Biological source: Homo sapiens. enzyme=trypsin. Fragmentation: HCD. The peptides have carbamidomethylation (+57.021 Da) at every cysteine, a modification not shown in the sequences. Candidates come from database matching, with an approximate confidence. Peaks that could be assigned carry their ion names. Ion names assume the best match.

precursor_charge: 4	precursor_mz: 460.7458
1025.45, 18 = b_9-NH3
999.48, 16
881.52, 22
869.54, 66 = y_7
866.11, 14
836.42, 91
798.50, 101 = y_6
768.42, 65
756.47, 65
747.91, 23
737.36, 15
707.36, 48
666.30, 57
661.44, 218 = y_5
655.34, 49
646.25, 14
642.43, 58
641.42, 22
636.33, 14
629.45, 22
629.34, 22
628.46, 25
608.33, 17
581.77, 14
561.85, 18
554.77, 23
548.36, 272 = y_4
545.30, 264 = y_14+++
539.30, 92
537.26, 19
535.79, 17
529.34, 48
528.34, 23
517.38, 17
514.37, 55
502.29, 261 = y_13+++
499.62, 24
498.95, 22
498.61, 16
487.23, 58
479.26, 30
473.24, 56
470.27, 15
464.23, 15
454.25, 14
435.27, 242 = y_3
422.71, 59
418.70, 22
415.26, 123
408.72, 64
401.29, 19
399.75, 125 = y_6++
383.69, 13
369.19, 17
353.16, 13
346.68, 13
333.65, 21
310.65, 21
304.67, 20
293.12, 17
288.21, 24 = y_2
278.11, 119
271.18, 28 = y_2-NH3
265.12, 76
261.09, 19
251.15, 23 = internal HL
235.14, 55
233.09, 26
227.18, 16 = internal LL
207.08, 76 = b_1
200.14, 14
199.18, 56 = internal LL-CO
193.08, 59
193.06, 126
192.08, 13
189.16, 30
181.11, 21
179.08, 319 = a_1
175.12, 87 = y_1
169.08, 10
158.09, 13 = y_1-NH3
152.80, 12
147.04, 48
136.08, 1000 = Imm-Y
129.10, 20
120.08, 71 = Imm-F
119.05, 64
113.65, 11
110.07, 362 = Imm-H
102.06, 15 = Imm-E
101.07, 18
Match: [Carbamyl]-YEGGREHVAHLLFLR (confidence 0.99)
Error: +0.1 ppm
Intensity explained: 60%
Cleavages seen: 9 of 14
Protein match: Alpha-1-acid glycoprotein 2 (ORM2, P19652)
Residues: 109-123
Protein's organism: Homo sapiens
Residues whose order the peaks leave open: G3-V8